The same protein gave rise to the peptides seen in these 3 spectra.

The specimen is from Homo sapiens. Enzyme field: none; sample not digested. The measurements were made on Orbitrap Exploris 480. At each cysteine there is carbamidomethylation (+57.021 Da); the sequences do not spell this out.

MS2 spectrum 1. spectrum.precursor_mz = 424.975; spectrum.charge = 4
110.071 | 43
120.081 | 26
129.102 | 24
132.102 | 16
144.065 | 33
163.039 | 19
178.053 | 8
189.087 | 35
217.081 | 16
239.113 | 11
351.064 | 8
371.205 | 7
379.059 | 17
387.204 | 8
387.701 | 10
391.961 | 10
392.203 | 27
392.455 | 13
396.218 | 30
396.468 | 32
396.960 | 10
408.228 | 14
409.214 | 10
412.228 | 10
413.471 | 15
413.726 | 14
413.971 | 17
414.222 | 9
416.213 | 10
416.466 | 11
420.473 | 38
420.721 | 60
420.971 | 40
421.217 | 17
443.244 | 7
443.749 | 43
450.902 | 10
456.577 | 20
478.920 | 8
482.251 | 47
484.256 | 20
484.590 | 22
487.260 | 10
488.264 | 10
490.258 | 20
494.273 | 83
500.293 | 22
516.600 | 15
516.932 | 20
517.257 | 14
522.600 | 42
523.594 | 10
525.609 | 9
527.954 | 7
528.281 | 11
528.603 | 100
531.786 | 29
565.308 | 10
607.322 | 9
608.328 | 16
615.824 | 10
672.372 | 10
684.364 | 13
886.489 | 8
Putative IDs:
* DTHKSEIAHRFKDL - 0.99
Fragment annotation:
494.273 → y(12) 3+
420.721 → p-NH3 4+
443.749 → y(7) 2+
110.071 → imm H
522.600 → b(13) 3+
420.971 → p-NH3 4+ isotope
420.473 → p-H2O 4+
189.087 → a(2)
396.468 → y(13) 4+ isotope
396.218 → y(13) 4+
120.081 → imm F
484.590 → b(12) 3+ isotope
500.293 → y(8) 2+
484.256 → b(12) 3+
217.081 → b(2)
132.102 → y(1)
608.328 → y(10) 2+
408.228 → y(6) 2+
672.372 → y(11) 2+
886.489 → y(7)
527.954 → y(13) 3+

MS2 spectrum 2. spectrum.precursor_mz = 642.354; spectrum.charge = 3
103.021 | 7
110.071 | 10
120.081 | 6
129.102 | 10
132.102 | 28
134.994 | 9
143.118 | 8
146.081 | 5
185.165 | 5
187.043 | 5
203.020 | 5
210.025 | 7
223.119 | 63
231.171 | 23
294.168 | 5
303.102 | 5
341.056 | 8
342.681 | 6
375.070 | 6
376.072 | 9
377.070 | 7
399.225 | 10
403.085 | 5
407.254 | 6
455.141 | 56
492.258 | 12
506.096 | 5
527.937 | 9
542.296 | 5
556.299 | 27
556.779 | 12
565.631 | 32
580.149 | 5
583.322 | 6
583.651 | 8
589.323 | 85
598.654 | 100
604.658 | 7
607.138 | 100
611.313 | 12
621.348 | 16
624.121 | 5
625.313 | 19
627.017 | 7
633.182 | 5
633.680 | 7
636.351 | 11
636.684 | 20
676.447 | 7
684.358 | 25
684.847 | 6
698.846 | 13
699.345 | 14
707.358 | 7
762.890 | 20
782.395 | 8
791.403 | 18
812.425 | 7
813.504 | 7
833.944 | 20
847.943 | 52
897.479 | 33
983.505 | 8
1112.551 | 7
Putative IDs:
* HRFKDLGEEHFKGLVL - 0.99
Fragment annotation:
847.943 → b(14) 2+
897.479 → b(15) 2+
132.102 → y(1)
556.299 → y(10)-NH3 2+
684.358 → b(5)
231.171 → y(2)
636.684 → p-NH3 3+
762.890 → b(12) 2+
625.313 → b(10) 2+
791.403 → b(13) 2+
621.348 → y(11) 2+
699.345 → b(11) 2+ isotope
698.846 → b(11) 2+
556.779 → b(9) 2+
492.258 → b(8) 2+
636.351 → p-H2O 3+
399.225 → b(6) 2+
110.071 → imm H
983.505 → b(8)
782.395 → b(13)-H2O 2+
1112.551 → b(9)
813.504 → y(7)
676.447 → y(6)
120.081 → imm F
342.681 → b(5) 2+
407.254 → y(7) 2+
294.168 → b(2)

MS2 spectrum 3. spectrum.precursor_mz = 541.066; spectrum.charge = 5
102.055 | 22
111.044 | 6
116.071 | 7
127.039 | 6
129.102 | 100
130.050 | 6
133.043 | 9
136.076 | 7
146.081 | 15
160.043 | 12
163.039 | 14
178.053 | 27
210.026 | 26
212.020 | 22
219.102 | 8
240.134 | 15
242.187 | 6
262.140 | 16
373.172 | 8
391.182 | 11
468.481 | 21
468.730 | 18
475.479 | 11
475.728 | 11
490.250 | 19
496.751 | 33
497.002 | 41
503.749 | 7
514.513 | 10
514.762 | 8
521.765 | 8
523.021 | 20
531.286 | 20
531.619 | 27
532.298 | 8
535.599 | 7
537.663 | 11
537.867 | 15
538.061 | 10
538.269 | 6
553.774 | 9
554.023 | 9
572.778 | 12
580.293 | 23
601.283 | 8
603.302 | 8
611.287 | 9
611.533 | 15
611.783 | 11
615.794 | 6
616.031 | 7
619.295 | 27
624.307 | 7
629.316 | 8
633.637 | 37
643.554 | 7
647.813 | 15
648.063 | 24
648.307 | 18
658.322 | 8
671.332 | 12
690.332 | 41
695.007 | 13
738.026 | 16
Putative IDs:
* LKECCDKPLLEKSHCIAEVEKD - 0.98
Fragment annotation:
690.332 → y(6)
633.637 → b(15) 3+
619.295 → y(5)
580.293 → b(14) 3+
102.055 → imm E
490.250 → y(4)
262.140 → y(2)
738.026 → b(18) 3+
537.867 → p-NH3 5+ isotope
695.007 → b(17) 3+
572.778 → b(9) 2+
671.332 → b(16) 3+
391.182 → y(3)
537.663 → p-NH3 5+
133.043 → imm C(cam)
658.322 → y(11) 2+
629.316 → b(10) 2+
601.283 → y(5)-H2O
373.172 → y(3)-H2O
242.187 → b(2)

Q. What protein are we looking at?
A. Albumin (ALB, P02769, Bos taurus).

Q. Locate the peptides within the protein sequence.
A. DTHKSEIAHRFKDL (25-38), HRFKDLGEEHFKGLVL (33-48), LKECCDKPLLEKSHCIAEVEKD (298-319).

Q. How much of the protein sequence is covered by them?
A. 46 out of 607 residues (8%).